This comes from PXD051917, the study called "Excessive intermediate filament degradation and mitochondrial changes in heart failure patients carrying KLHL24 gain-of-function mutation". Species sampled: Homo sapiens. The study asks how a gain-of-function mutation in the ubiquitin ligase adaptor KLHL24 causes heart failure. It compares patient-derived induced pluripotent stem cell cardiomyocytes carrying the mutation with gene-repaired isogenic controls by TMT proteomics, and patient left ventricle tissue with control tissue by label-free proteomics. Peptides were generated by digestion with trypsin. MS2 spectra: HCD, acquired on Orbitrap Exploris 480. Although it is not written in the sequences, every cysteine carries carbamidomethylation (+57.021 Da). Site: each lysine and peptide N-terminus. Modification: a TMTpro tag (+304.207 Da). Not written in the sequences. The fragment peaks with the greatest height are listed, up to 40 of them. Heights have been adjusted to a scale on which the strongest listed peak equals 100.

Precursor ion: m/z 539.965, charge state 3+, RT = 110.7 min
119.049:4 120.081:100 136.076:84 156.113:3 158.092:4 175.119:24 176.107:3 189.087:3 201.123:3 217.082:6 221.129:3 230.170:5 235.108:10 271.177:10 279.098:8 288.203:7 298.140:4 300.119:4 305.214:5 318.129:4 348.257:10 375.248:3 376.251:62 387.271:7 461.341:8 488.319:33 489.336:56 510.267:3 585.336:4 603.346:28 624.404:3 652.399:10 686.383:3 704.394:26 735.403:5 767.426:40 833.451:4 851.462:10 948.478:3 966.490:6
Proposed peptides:
- AIYDFTDTVIR | 99%
PTMs: only the fixed ones
Calculated monoisotopic mass: 1616.8735 Da
Share of listed intensity explained: 93%
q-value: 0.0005
From protein: [Pyruvate dehydrogenase (acetyl-transferring)] kinase isozyme 1, mitochondrial (PDK1, Q15118)
Protein positions: 134-144
Organism: Homo sapiens
Precursor neutral mass: 1616.873 Da
Order taken from the database: none
Peak labels:
| m/z | ion |
|---|---|
| 120.081 | imm. F |
| 136.076 | imm. Y |
| 376.251 | b1 |
| 489.336 | b2 |
| 767.426 | b4 |
| 488.319 | y4 |
| 603.346 | y5 |
| 704.394 | y6 |
| 175.119 | y1 |
| 348.257 | a1 |
| 271.177 | y2-NH3 |
| 851.462 | y7 |
| 652.399 | b3 |
| 279.098 | int. YD |
| 461.341 | a2 |
| 288.203 | y2 |
| 387.271 | y3 |
| 966.490 | y8 |
| 217.082 | int. TD |
| 305.214 | whole tag |
| 833.451 | y7-H2O |
| 585.336 | y5-H2O |
| 318.129 | int. TDT |
| 300.119 | int. TDT-H2O |
| 158.092 | y1-NH3 |
| 201.123 | int. TV |
| 189.087 | int. TD-CO |
| 686.383 | y6-H2O |
| 948.478 | y8-H2O |
| 624.404 | a3 |